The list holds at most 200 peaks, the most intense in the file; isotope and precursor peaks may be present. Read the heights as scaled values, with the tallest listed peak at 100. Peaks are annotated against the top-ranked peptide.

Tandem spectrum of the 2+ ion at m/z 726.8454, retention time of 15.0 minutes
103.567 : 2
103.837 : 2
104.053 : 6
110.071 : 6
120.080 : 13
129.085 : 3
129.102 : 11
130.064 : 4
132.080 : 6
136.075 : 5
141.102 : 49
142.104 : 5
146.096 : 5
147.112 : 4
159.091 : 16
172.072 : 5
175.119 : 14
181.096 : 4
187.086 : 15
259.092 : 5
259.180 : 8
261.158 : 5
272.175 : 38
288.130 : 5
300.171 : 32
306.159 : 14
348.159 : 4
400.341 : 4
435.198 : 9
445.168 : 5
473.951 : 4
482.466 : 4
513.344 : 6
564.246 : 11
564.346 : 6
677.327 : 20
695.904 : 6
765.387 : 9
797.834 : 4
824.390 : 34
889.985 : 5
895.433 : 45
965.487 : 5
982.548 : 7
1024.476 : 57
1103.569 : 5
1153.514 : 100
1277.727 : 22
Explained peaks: y9 at 1153.51, y8 at 1024.48, y7 at 895.43, a2 at 272.18, y6 at 824.39, b2 at 300.17, y5 at 677.33, immonium W at 159.09, y2 at 306.16, y1 at 175.12, immonium F at 120.08, y4 at 564.25, y3 at 435.20, immonium M at 104.05, internal WEE at 445.17, internal FL at 261.16, internal EE at 259.09
Proposed sequence: LWEEAFLEEMR (99%)
Chemical formula: C66H97N15O20S
Precursor error: +0.5 ppm
Matched intensity: 65%
Backbone bonds with an ion: 9 of 10
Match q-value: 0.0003
Observed mass: 1451.676 Da
Order taken from the database: L1-W2

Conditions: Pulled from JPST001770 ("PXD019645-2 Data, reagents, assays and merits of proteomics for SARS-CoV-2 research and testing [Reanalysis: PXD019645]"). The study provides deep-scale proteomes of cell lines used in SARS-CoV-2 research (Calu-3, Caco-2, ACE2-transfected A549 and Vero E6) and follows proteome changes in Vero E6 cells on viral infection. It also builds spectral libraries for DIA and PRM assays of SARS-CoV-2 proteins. For digestion, trypsin was used. For these measurements the instrument was Orbitrap Fusion Lumos.